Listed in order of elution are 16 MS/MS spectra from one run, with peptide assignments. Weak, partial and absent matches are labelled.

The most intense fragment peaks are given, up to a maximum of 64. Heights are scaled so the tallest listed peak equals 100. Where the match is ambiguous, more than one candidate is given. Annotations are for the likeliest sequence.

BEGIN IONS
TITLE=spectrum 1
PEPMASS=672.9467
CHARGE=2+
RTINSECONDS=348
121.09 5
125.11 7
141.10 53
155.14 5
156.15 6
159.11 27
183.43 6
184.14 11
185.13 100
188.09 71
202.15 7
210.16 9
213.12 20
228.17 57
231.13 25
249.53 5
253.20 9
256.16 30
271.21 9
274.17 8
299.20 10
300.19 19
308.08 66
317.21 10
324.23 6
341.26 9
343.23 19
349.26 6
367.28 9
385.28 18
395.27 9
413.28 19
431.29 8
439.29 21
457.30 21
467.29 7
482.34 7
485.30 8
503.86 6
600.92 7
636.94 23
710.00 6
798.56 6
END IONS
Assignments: none made
Proposed sequence: unassigned

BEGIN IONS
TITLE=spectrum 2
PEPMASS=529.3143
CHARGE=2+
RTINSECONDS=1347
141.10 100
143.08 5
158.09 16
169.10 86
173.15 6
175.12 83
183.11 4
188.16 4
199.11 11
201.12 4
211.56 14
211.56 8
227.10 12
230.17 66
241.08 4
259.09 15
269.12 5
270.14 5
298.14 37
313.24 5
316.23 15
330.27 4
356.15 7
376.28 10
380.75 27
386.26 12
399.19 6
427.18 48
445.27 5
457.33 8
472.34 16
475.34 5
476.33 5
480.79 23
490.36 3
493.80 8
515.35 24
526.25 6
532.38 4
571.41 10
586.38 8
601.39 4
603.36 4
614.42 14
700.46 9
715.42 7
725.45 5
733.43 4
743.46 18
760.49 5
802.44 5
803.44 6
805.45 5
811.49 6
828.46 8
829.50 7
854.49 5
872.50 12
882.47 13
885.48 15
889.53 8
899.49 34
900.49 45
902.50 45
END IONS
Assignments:
* 175.12 = y1 +R
* 532.38 = y2 +K(tmt)
* 356.15 = b3 +(ac)-PTD
* 427.18 = b4 +A
* 526.25 = b5 +V
* 158.09 = y1-NH3
* 515.35 = y2-NH3
* 614.42 = y3-NH3
* 399.19 = a4
* 230.17 = intact tag
Proposed sequence: (ac)-PTDAVK(tmt)R [0.45]; else another sequence or form [0.55]

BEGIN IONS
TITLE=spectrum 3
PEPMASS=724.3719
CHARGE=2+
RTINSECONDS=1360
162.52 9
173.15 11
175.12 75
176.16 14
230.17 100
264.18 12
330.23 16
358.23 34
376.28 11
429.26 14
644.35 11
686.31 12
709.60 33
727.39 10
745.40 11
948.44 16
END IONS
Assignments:
* 175.12 = y1 +R
* 948.44 = y10
* 358.23 = b1 +(tmt)-Q
* 429.26 = b2 +A
* 644.35 = b5 +AGS
* 745.40 = b6 +T
* 686.31 = y7-NH3
* 727.39 = b6-H2O
* 330.23 = a1
* 230.17 = intact tag
Proposed sequence: (tmt)-QAAGSTPGTASDR [0.95]
Formula: C55[13C]4H99N18[15N]O23
Mass error: +1.8 ppm
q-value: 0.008

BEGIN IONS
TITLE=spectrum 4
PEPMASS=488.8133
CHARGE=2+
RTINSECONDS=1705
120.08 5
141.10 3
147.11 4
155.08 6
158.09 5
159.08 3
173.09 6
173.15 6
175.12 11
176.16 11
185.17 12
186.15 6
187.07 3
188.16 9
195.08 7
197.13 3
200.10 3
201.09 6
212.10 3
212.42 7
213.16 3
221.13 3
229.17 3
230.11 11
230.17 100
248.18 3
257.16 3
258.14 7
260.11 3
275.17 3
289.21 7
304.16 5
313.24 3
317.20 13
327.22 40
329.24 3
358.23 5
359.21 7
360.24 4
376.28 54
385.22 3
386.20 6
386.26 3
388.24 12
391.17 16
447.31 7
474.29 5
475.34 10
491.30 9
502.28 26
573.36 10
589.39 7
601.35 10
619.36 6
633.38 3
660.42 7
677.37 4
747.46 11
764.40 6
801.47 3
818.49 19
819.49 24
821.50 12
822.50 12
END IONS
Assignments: none made
Proposed sequence: no confident match

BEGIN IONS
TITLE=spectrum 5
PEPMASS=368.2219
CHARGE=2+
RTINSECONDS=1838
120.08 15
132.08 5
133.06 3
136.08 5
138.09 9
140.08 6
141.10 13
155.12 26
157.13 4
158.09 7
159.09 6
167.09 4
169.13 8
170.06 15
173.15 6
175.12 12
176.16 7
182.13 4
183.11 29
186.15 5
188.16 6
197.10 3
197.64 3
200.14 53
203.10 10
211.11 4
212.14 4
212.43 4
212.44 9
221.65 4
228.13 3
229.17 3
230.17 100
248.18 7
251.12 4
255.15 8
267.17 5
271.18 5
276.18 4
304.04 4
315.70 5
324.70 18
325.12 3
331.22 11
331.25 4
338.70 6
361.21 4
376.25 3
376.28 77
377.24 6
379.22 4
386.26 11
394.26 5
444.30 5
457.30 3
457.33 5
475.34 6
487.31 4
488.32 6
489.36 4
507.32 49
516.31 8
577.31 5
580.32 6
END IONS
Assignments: none made
Proposed sequence: unassigned

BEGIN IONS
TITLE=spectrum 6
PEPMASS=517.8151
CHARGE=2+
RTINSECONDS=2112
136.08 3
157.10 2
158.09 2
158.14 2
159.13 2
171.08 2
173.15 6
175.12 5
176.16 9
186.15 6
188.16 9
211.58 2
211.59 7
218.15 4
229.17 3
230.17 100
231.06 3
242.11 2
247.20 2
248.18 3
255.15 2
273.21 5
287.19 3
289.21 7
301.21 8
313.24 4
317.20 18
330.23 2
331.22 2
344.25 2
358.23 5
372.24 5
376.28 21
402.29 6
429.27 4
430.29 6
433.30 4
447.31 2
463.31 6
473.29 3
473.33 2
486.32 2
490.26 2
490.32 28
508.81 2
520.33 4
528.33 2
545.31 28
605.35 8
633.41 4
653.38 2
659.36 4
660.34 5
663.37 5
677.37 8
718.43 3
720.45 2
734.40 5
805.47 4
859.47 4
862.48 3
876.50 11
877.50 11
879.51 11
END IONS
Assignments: none made
Proposed sequence: none found

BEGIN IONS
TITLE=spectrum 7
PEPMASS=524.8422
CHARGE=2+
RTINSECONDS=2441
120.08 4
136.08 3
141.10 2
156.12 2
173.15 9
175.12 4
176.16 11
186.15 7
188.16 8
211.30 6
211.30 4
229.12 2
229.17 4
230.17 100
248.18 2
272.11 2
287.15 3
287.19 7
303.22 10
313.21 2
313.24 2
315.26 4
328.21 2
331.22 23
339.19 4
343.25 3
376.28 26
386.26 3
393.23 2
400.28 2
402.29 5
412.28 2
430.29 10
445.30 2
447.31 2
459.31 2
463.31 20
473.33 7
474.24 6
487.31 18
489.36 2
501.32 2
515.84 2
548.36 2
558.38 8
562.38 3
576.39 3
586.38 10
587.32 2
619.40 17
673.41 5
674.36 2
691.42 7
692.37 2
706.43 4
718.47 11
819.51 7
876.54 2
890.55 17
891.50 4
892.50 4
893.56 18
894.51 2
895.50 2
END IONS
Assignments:
* 175.12 = y1 +R
* 548.36 = y4 +IFL
* 619.40 = y5 +A
* 706.43 = y6 +S
* 343.25 = b1 +(tmt)-L
* 430.29 = b2 +S
* 501.32 = b3 +A
* 412.28 = b2-H2O
* 315.26 = a1
* 402.29 = a2
* 473.33 = a3
* 515.84 = precursor-H2O²⁺
* 120.08 = immonium F
* 230.17 = intact tag
Proposed sequence: (tmt)-LSAIFLR [0.30]; else another sequence or form [0.70]

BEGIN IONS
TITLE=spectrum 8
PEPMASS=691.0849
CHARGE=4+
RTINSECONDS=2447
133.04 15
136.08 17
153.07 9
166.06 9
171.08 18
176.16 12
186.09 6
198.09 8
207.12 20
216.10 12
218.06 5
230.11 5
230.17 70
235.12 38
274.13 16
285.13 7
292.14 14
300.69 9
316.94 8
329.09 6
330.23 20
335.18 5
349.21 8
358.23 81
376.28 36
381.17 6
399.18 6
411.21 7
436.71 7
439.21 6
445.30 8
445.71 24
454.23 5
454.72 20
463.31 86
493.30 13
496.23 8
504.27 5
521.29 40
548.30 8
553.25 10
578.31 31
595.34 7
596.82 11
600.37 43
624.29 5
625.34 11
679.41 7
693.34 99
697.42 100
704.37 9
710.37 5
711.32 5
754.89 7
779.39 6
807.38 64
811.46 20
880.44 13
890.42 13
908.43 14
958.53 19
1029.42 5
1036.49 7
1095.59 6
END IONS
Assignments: none made
Proposed sequence: no peptide assigned

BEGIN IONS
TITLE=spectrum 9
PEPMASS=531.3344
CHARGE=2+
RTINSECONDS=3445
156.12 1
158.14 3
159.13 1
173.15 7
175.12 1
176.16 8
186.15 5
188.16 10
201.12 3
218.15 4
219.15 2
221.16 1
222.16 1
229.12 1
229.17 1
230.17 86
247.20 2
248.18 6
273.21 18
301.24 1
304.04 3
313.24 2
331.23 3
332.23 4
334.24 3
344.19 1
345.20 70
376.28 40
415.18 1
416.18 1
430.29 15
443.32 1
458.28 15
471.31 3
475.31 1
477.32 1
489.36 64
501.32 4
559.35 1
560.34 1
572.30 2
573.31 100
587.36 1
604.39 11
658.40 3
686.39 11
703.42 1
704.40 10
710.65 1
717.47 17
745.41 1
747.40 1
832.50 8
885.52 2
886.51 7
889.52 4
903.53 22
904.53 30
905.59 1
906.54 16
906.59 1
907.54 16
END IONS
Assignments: none made
Proposed sequence: no reliable match

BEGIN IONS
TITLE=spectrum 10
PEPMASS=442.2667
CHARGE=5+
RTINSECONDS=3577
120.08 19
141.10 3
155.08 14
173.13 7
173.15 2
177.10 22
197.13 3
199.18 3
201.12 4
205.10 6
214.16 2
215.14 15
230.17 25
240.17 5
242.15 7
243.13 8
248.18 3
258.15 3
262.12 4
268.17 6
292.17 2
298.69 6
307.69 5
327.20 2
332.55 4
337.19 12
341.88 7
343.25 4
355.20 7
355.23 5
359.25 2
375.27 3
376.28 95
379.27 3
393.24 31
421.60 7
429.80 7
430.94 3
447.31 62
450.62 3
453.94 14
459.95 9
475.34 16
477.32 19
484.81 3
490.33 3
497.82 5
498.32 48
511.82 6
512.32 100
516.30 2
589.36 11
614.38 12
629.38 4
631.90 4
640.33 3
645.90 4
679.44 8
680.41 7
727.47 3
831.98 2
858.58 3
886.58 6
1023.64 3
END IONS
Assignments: none made
Proposed sequence: no confident match

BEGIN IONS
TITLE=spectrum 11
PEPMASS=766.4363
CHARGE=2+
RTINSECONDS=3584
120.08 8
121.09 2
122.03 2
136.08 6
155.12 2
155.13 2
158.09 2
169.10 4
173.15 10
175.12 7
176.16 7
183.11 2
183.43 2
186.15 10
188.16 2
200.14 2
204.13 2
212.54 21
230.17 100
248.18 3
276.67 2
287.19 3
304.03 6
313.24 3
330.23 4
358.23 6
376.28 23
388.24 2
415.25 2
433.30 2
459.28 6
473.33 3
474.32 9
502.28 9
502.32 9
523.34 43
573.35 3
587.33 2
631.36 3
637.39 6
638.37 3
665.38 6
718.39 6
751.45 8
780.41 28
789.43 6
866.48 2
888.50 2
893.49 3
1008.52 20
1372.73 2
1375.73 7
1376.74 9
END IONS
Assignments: none made
Proposed sequence: no reliable match

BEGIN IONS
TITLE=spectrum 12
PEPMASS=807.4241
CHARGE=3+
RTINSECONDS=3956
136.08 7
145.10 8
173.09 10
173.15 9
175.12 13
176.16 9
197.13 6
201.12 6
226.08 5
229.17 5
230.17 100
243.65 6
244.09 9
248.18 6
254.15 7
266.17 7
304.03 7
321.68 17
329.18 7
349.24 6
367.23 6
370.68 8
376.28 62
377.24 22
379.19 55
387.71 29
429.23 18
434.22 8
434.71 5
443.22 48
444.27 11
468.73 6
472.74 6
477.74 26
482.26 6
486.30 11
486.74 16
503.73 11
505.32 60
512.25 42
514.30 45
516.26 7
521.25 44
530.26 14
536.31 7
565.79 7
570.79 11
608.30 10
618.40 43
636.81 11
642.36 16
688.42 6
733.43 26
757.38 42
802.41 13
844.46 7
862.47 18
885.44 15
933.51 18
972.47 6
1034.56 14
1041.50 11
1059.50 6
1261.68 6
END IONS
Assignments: none made
Proposed sequence: unknown

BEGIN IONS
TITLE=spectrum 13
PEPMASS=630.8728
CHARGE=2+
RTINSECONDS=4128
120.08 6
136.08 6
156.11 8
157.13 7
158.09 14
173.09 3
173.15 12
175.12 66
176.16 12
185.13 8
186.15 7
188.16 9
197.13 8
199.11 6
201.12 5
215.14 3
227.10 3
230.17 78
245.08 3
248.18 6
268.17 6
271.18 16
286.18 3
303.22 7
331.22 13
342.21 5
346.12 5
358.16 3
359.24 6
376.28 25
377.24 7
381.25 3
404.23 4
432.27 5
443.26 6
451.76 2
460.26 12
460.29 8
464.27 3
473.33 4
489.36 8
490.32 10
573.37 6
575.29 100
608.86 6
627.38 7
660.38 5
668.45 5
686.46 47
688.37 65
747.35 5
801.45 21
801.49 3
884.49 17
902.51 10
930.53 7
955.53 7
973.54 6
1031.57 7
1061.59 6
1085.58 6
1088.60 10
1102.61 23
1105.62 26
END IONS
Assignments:
* 175.12 = y1 +R
* 359.24 = y3 +AI
* 460.29 = y4 +T
* 573.37 = y5 +I
* 686.46 = y6 +I
* 801.49 = y7 +D
* 930.53 = y8 +E
* 331.22 = b1 +(tmt)-T
* 460.26 = b2 +E
* 575.29 = b3 +D
* 688.37 = b4 +I
* 801.45 = b5 +I
* 902.51 = b6 +T
* 973.54 = b7 +A
* 158.09 = y1-NH3
* 271.18 = y2-NH3
* 342.21 = y3-NH3
* 443.26 = y4-NH3
* 668.45 = y6-H2O
* 884.49 = b6-H2O
* 955.53 = b7-H2O
* 303.22 = a1
* 432.27 = a2
* 660.38 = a4
* 157.13 = internal AI-CO
* 173.09 = internal TA
* 185.13 = internal AI
* 197.13 = internal IT-H2O
* 215.14 = internal IT
* 245.08 = internal ED
* 268.17 = internal ITA-H2O
* 286.18 = internal ITA
* 358.16 = internal EDI
* 230.17 = intact tag
Proposed sequence: (tmt)-TEDIITAIR [0.99]
Formula: C52[13C]4H98N13[15N]O18
Mass error: +1.8 ppm
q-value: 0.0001

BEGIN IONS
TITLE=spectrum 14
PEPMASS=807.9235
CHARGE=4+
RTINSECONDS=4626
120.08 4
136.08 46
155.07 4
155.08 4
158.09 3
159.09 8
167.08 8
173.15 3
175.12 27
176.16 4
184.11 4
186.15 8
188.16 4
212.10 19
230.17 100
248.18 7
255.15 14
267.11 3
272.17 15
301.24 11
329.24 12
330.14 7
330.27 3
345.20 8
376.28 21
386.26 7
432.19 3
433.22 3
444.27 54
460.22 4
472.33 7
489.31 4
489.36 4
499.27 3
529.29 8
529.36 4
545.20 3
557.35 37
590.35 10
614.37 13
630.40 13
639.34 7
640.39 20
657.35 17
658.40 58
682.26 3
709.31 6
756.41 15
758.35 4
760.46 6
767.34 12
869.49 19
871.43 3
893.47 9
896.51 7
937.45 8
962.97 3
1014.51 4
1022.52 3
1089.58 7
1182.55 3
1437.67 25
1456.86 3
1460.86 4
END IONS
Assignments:
* 175.12 = y1 +R
* 272.17 = y2 +P
* 529.29 = y4 +AW
* 657.35 = y5 +Q
* 756.41 = y6 +V
* 893.47 = y7 +H
* 1022.52 = y8 +E
* 1182.55 = y9 +C(cam)
* 1437.67 = y12 +PGT
* 329.24 = b1 +(tmt)-V
* 444.27 = b2 +D
* 557.35 = b3 +L
* 658.40 = b4 +T
* 869.49 = b6 +PN
* 1089.58 = b8 +YG
* 896.51 = b12²⁺
* 158.09 = y1-NH3
* 255.15 = y2-NH3
* 640.39 = b4-H2O
* 301.24 = a1
* 529.36 = a3
* 630.40 = a4
* 155.08 = internal PG
* 184.11 = internal PN-CO
* 212.10 = internal PN
* 267.11 = internal EH
* 432.19 = internal PNYG
* 489.31 = internal MK(tmt)
* 545.20 = internal PGTC(cam)E
* 590.35 = internal TMK(tmt)
* 682.26 = internal PGTC(cam)EH
* 136.08 = immonium Y
* 159.09 = immonium W
* 230.17 = intact tag
Proposed sequence: (tmt)-VDLTPNYGLTMK(tmt)PGTC(cam)EHVQAWPR [0.99]
Formula: C138[13C]8H228N36[15N]2O40S2
Mass error: +0.7 ppm
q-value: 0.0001

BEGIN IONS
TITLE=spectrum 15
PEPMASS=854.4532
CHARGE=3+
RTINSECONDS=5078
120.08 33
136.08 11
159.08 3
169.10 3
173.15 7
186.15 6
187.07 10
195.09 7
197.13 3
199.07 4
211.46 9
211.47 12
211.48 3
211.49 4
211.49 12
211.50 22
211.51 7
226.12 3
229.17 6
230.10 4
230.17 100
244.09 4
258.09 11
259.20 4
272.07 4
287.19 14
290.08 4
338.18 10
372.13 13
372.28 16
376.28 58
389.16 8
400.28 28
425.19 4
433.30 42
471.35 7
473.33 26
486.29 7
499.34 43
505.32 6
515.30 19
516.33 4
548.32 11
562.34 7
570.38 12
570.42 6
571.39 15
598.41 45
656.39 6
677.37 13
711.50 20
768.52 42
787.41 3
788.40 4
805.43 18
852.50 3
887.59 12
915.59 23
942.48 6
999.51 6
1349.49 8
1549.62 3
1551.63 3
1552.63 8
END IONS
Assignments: none made
Proposed sequence: unassigned

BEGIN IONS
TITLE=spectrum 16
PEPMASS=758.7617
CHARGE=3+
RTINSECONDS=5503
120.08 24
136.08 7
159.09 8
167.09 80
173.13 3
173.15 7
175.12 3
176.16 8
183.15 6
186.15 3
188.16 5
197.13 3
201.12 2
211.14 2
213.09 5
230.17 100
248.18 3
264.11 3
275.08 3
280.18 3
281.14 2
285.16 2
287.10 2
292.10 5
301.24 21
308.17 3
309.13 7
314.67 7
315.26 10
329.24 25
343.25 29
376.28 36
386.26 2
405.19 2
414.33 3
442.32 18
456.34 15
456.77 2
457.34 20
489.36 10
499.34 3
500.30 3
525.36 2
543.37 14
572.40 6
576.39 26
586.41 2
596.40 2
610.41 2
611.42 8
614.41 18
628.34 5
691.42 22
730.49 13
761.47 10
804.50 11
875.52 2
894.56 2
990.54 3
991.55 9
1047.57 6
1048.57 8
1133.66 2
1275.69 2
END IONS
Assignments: none made
Proposed sequence: none found

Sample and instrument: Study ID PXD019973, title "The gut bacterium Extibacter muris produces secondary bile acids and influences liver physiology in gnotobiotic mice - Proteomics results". The sample comes from Mus musculus. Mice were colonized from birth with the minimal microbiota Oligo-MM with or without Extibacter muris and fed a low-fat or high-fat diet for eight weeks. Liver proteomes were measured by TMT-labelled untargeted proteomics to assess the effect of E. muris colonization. Sample conditions: material: liver. Proteolysis was carried out with trypsin. What were the spectra measured on? Q Exactive HF.